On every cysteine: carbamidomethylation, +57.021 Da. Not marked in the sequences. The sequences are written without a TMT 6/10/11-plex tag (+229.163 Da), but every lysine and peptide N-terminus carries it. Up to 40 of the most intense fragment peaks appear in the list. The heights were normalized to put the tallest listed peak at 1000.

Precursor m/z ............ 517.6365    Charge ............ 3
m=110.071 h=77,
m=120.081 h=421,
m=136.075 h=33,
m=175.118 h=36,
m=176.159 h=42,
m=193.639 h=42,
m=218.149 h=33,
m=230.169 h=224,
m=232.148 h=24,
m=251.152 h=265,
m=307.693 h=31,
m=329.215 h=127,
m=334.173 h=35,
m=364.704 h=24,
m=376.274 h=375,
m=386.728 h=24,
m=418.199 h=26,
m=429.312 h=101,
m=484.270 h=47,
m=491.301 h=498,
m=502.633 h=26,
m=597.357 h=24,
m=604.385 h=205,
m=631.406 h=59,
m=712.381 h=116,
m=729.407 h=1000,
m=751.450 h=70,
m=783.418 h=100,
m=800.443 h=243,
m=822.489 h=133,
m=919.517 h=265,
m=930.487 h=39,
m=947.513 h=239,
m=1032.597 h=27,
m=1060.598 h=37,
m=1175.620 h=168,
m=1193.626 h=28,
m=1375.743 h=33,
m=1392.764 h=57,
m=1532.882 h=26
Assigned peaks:
y1 +K 376.27
y2 +D 491.30
y3 +I 604.39
y4 +F 751.45
y5 +A 822.49
b1++ +R 193.64
b2++ +D 251.15
b3++ +L 307.69
b4 +D 729.41
b5 +A 800.44
b6 +F 947.51
b7 +I 1060.60
b8 +D 1175.62
y7-H2O 1032.60
b2-NH3 484.27
b3-NH3 597.36
b4-NH3 712.38
b5-NH3 783.42
b6-NH3 930.49
a6 919.52
imm F 120.08
whole tag 230.17
Best hit: RDLDAFIDK - 99%
Chemical formula: C64[13C]8H117N15[15N]2O20 | Theoretical neutral mass: 1549.8870 Da | Bonds covered: 8 of 8 | Precursor neutral mass: 1549.888 Da | Residues the ladder does not order: none

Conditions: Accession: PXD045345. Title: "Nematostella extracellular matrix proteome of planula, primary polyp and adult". The sample was sourced from Nematostella vectensis. Recorded for this sample: material: decellularized mesoglea (extracellular matrix). The enzyme used for digestion was trypsin. The instrument used was Q Exactive.